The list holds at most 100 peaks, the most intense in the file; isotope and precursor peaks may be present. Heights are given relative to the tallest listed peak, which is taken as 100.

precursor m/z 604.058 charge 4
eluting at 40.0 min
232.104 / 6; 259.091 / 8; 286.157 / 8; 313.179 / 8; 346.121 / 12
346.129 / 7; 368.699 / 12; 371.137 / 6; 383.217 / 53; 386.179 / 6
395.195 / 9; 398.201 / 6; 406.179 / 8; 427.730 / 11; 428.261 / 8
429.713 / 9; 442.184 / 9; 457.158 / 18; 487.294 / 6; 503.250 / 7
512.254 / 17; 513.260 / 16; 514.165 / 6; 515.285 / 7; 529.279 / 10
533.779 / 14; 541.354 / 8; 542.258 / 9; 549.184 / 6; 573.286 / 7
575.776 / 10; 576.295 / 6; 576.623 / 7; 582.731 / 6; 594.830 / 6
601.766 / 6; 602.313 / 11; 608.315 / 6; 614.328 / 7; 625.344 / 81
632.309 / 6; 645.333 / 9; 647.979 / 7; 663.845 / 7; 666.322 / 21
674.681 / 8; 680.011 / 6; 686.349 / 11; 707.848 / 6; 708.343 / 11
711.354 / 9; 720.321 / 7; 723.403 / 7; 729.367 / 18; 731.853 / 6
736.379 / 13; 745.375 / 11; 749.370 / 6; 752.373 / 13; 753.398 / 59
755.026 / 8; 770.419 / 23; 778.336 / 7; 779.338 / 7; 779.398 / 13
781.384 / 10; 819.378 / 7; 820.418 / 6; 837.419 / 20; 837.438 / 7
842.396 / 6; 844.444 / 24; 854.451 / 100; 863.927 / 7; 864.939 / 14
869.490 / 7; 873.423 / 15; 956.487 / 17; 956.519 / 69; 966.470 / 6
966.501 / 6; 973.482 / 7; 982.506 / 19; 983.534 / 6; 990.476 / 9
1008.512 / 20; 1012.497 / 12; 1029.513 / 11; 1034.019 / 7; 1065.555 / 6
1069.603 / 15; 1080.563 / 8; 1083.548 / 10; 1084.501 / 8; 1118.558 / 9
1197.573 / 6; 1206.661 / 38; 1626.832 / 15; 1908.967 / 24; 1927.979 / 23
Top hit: VEEESITKGDLETQTQLEHAR
Certainty: near certain
Also possible: none found
Mods: none
From protein: CAP-Gly domain-containing linker protein 2 (CLIP2, Q9UDT6)
Residues: 449-469
Protein's organism: Homo sapiens
Neutral mass: 2412.203 Da
Identified fragments: {"854.451": "y7", "625.344": "y5", "753.398": "y6", "383.217": "y3", "1908.967": "y17-H2O", "837.419": "y7-NH3", "982.506": "y8", "512.254": "y4", "736.379": "y6-NH3", "427.730": "y7^2+", "1083.548": "y9", "1084.501": "b19^2+", "313.179": "y5^2+", "863.927": "y15^2+", "973.482": "b9", "1065.555": "y9-H2O", "749.370": "y13^2+", "608.315": "y5-NH3", "576.295": "y15^3+"}

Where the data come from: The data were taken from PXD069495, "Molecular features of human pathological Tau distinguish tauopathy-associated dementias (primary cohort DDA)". Species sampled: Homo sapiens. Sample conditions: material: cerebral cortex; clinical group: Alzheimer disease; extract: sarkosyl-insoluble fraction. The digesting enzyme was trypsin. The measurements were made on timsTOF Pro.